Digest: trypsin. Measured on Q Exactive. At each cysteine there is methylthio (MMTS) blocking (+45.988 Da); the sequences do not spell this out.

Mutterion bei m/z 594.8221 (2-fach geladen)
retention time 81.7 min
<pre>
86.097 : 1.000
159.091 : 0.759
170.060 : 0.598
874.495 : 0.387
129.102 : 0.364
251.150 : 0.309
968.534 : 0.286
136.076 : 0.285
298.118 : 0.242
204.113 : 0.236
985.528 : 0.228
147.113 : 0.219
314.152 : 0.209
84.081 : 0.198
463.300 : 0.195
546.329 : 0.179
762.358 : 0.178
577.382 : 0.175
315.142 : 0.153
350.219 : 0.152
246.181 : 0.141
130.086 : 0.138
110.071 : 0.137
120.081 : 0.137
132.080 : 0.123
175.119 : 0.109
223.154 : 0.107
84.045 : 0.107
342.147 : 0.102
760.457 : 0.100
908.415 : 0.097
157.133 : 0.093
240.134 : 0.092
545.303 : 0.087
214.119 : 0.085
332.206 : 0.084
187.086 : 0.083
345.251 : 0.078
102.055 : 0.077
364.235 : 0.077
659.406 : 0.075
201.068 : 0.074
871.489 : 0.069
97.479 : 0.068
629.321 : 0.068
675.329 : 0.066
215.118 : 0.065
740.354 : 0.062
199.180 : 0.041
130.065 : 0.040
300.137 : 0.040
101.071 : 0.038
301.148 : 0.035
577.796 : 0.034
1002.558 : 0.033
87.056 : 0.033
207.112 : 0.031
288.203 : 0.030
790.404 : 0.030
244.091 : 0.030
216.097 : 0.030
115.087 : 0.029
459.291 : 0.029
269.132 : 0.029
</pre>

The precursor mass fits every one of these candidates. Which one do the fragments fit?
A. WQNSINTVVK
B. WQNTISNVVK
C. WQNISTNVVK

B fits best. Match counts for b and y ions: 7 for A, 10 for B and 8 for C.

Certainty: 0.99
Labelled peaks:
- y1, 147.113
- y2, 246.181
- y3, 345.251
- y4, 459.291
- y5, 546.329
- y6, 659.406
- y7, 760.457
- y8, 874.495
- y9, 1002.558
- b2, 315.142
- y1-H2O, 129.102
- y1-NH3, 130.086
- y9-NH3, 985.528
- b2-NH3, 298.118
- Imm-Q-NH3, 84.045
- Imm-K-NH3, 84.081
- Imm-L/I, 86.097
- Imm-N, 87.056
- Imm-Q, 101.071
- Imm-W, 159.091